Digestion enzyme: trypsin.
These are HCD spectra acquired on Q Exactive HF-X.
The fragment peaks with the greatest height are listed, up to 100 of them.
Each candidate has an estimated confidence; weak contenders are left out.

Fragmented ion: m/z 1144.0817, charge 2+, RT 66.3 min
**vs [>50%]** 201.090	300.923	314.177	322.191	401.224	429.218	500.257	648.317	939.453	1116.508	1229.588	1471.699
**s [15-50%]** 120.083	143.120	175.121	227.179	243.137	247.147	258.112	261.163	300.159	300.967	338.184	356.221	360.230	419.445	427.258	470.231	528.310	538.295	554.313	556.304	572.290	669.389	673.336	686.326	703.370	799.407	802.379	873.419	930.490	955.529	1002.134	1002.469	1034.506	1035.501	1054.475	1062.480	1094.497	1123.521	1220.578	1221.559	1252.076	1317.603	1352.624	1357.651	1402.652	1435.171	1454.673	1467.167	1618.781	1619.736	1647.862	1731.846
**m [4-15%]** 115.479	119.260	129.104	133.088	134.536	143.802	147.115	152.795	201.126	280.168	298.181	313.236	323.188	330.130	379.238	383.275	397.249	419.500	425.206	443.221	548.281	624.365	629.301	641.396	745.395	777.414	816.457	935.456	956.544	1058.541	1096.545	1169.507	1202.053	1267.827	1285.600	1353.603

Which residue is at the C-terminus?
R (arginine).

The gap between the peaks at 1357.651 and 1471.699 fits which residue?
The observed gap, 114.048, agrees with the residue mass of asparagine (N), 114.043.

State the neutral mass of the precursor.
2286.149 Da, i.e. (m/z − 1.00728) × 2.

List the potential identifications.
AELLELFNQLNEAETAYYR
Probability: 0.99

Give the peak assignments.
120.083 imm. F | 175.121 y1 | 201.090 b2 | 314.177 b3 | 330.130 internal EAE | 338.184 y2 | 356.221 internal ELL | 427.258 b4 | 528.310 a5 | 538.295 b5-H2O | 556.304 b5 | 572.290 y4 | 641.396 a6 | 669.389 b6 | 673.336 y5 | 802.379 y6 | 816.457 b7 | 873.419 y7 | 930.490 b8 | 1002.469 y8 | 1116.508 y9 | 1229.588 y10 | 1357.651 y11 | 1454.673 y12-NH3 | 1471.699 y12 | 1618.781 y13 | 1731.846 y14

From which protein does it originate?
Uncharacterized protein (RAK27_17335, A0AAW9K3Q7, Carnobacterium maltaromaticum), residues 75 to 93.

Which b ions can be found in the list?
b2, b3, b4, b5, b6, b7 and b8.

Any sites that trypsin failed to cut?
No site was missed.

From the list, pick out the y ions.
y1, y2, y4, y5, y6, y7, y8, y9, y10, y11, y12, y13 and y14.